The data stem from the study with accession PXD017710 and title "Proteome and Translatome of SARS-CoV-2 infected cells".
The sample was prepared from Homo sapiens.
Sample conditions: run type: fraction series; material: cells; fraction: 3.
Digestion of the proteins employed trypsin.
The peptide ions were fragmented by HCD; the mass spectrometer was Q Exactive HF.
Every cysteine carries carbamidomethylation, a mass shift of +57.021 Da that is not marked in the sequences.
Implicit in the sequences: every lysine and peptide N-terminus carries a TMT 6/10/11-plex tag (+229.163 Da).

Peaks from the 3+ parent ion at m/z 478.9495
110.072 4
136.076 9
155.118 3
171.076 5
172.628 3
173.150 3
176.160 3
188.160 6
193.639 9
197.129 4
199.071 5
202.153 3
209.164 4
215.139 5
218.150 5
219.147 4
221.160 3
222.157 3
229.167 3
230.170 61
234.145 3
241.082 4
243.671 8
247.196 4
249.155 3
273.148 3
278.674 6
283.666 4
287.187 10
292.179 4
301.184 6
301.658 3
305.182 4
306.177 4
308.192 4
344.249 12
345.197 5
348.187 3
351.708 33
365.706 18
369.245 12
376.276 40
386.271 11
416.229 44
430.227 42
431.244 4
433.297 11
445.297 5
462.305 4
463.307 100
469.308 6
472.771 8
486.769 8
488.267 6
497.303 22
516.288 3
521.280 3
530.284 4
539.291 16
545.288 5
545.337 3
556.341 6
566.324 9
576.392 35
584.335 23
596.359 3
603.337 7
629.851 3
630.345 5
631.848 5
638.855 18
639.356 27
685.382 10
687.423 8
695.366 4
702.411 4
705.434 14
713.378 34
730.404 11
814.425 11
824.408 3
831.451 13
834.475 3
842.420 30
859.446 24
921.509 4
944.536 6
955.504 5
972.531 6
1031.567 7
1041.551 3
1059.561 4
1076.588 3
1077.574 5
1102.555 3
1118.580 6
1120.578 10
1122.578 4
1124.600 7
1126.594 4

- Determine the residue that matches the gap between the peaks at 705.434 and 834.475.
  gap=129.041; residue=glutamate (E); residue mass=129.043

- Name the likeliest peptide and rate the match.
  RQSEELSK, 0.99

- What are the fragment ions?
  * 376.276 = y1
* 463.307 = y2
* 576.392 = y3
* 705.434 = y4
* 834.475 = y5
* 921.509 = y6
* 386.271 = b1
* 193.639 = b1^2
* 301.184 = b3^2
* 730.404 = b4
* 365.706 = b4^2
* 859.446 = b5
* 430.227 = b5^2
* 972.531 = b6
* 486.769 = b6^2
* 1059.561 = b7
* 530.284 = b7^2
* 445.297 = y2-H2O
* 687.423 = y4-H2O
* 497.303 = b2-NH3
* 249.155 = b2-NH3^2
* 584.335 = b3-NH3
* 292.179 = b3-H2O^2
* 713.378 = b4-NH3
* 842.420 = b5-NH3
* 955.504 = b6-NH3
* 1041.551 = b7-H2O
* 521.280 = b7-H2O^2
* 702.411 = a4
* 831.451 = a5
* 944.536 = a6
* 1031.567 = a7
* 230.170 = whole tag

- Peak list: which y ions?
  y1, y2, y3, y4, y5 and y6.